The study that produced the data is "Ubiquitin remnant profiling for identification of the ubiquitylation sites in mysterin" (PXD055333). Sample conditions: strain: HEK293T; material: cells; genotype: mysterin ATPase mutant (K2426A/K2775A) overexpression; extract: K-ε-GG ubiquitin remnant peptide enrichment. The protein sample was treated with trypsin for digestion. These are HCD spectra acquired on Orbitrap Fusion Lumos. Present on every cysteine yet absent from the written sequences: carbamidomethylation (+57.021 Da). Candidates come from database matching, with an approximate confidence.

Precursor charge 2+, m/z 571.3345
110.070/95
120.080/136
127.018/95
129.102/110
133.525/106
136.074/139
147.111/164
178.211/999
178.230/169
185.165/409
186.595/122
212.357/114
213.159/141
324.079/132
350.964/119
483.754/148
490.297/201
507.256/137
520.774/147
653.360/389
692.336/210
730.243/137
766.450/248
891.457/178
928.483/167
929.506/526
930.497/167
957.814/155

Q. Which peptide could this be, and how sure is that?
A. IVYLYTK[GG]K (0.99)

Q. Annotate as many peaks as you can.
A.
m/z 129.10: y1-H2O+
m/z 136.07: imm Y
m/z 147.11: y1+
m/z 185.17: a2+
m/z 213.16: b2+
m/z 490.30: y3+
m/z 507.26: internal YTK[GG]
m/z 653.36: y4+
m/z 766.45: y5+
m/z 929.51: y6+

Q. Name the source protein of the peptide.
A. Large ribosomal subunit protein eL34 (RPL34, P49207), residues 30 to 37.

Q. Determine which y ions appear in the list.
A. y1, y3, y4, y5 and y6.

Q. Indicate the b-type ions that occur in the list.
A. b2.